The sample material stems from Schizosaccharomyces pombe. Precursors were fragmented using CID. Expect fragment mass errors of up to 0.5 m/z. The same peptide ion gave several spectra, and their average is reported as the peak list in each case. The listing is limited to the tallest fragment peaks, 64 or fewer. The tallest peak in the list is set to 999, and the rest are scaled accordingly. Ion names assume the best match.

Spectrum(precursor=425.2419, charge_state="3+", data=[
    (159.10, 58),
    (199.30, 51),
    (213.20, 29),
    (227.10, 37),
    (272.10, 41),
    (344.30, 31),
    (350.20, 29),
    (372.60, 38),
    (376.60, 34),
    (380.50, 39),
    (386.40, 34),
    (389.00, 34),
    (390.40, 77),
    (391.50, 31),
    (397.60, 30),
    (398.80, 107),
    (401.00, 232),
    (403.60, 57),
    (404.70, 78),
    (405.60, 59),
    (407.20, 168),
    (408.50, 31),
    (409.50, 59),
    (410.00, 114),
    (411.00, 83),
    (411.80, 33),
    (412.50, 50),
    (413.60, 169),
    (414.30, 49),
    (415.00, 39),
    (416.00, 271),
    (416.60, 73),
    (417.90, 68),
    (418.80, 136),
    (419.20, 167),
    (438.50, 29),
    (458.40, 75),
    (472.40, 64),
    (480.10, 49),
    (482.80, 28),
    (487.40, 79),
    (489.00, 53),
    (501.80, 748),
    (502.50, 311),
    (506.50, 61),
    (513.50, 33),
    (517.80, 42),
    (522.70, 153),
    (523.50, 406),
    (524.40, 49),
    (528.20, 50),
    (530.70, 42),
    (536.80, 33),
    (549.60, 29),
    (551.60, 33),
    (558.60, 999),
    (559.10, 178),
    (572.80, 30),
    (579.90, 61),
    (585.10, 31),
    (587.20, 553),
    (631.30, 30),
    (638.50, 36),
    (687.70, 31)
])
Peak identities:
- y4, 487.40
- y7^2, 401.00
- y9^2, 501.80
- y10^2, 558.60
- b2, 159.10
- b3, 272.10
- y11^2 or b6, 587.20
- parent-H2O^3, 419.20
Top candidate: TGISDLSISRPK (98%)
Modifications: none | Molecular formula: C54H96N16O19 | Calculated monoisotopic mass: 1272.7038 Da | Bonds covered: 4 of 11 | Order not shown by the fragments: T1-G2, S4-D5, L6-I8, S9-K12